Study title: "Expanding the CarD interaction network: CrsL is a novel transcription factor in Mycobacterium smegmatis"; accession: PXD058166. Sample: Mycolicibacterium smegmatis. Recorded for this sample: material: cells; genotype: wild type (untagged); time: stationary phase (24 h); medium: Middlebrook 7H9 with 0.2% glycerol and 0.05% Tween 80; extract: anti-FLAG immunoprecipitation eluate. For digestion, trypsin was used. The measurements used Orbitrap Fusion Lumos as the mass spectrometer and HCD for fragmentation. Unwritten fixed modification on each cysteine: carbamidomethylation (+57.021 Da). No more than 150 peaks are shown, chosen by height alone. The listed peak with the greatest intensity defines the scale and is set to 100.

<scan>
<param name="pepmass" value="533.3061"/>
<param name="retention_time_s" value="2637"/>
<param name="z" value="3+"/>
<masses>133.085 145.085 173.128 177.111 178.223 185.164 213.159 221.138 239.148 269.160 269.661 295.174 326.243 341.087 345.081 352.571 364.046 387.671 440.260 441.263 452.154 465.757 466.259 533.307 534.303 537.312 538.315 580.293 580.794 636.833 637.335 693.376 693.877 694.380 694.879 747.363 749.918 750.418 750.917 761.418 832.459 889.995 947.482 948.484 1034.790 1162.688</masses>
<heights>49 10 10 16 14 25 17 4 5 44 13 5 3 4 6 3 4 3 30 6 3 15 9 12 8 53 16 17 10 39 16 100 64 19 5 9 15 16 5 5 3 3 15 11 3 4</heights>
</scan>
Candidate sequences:
1. VLLINDAIRDATQR, probability 90%
Modifications: none; Monoisotopic mass: 1596.8948 Da; Bond coverage: 5 of 13; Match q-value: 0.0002; From protein: Lipolytic enzyme, G-D-S-L (MSMEI_3594, I7G3D5); Location: 135-148; Observed mass: 1596.896 Da; Stretches of unproven order: N5-D6, A7-R14
Identified fragments: 465.757 y8 2+ | 580.293 y10 2+ | 636.833 y11 2+ | 693.376 y12 2+ | 749.918 y13 2+ | 213.159 b2 | 326.243 b3 | 185.164 a2 | 466.259 y8 2+ isotope | 580.794 y10 2+ isotope | 637.335 y11 2+ isotope | 693.877 y12 2+ isotope | 694.380 y12 2+ 2nd isotope | 694.879 y12 2+ 3rd isotope | 750.418 y13 2+ isotope | 750.917 y13 2+ 2nd isotope
Probable co-eluting peptide: SLGKFDLADIPPAPR, charge 3, m/z 532.96; its peaks: 440.260 y4 | 533.307 b5 | 537.312 y5 | 761.418 b7 | 832.459 b8 | 947.482 b9